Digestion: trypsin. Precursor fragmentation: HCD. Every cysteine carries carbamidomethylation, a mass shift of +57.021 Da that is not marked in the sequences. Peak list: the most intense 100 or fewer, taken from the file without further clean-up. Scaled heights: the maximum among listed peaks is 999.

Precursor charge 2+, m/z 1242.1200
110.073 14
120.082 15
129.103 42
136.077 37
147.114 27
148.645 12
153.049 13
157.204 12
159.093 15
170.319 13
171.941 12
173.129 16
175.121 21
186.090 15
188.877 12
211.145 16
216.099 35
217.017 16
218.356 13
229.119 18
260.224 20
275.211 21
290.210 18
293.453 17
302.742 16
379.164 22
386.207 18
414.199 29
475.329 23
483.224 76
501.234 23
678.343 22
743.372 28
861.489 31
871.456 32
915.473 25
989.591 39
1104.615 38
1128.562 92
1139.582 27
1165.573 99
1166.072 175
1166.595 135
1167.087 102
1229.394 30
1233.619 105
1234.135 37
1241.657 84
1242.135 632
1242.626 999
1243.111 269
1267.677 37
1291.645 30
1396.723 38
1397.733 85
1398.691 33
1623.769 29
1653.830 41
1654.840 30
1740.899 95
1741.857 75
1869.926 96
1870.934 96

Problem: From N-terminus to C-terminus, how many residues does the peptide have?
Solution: The peptide is 22 residues long.

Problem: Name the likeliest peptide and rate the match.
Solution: IDGQSIESGSIEYDWNLTSLKK
Conf.: 99%
Lower-ranked matches: none

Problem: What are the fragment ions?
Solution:
147.114,y(1)
275.211,y(2)
475.329,y(4)
989.591,y(8)
1104.615,y(9)
1267.677,y(10)
1396.723,y(11)
1653.830,y(14)
1740.899,y(15)
1869.926,y(16)
229.119,b(2)
414.199,b(4)
501.234,b(5)
743.372,b(7)
129.103,y(1)-H2O
483.224,b(5)-H2O
386.207,a(4)
1233.619,p-NH3^2+
1242.135,p^2+
136.077,imm Y
159.093,imm W
1242.626,p^2+ iso1
1654.840,y(14) iso1
1870.934,y(16) iso1